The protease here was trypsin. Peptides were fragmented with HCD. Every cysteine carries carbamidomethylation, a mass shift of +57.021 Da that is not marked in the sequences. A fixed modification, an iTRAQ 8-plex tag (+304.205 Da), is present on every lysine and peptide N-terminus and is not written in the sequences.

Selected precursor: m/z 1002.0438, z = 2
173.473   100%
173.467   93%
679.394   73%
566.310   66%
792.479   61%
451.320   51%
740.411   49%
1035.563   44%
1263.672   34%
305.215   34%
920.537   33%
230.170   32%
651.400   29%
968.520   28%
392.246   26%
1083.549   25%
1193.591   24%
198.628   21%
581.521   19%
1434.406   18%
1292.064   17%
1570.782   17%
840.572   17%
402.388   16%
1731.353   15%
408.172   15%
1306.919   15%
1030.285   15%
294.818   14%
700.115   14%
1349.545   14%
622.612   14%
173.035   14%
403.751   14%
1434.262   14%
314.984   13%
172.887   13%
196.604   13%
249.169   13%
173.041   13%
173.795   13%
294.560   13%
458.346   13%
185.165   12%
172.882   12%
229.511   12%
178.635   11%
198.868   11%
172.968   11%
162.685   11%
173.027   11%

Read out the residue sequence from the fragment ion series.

Precursor m/z 1002.0438, charge 2+, neutral mass 2002.073 Da.

y ions, from the C-terminus, starting at water plus a proton (19.018):
y1 451.320: +432.302 = K(+304.21)
y? 740.411: +289.091 = a gap, perhaps C(+57.02) + E
y? 968.520: +228.109 = a gap, perhaps D + L/I, or E + V, or M + P
y? 1083.549: +115.029 = D
Remainder from the last y ion to MH+: 919.53 = a gap, not read here

b-ion series, N-terminus onward, starting at 1.007 (a proton):
b1 392.246: +391.239 = S with the terminal +304.21
b3 566.310: +174.064 = a gap consistent with S + S
b4 679.394: +113.084 = L/I
b5 792.479: +113.085 = L/I
b6 920.537: +128.058 = Q
b7 1035.563: +115.026 = D
b9 1263.672: +228.109 = a gap, perhaps D + L/I, or E + V, or M + P

What the steps support is S[174.064]LLQD[228.109][289.091]K; they leave the rest open. L is written for L/I.

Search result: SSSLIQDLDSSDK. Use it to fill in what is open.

174.064 Da is SS, whose residues add up to 174.064.
228.109 Da is LD, whose residues add up to 228.111.
289.091 Da is SSD, whose residues add up to 289.091.
Total: 2002.068 Da calculated, 2002.073 Da from the precursor.

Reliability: 99%
Peak annotations: {"whole tag": 305.215, "b1": 392.246, "y1": 451.320, "b3": 566.310, "a4": 651.400, "b4": 679.394, "y4": 740.411, "b5": 792.479, "b6": 920.537, "y6": 968.520, "b7": 1035.563, "y7": 1083.549, "y8-18": 1193.591, "b9": 1263.672}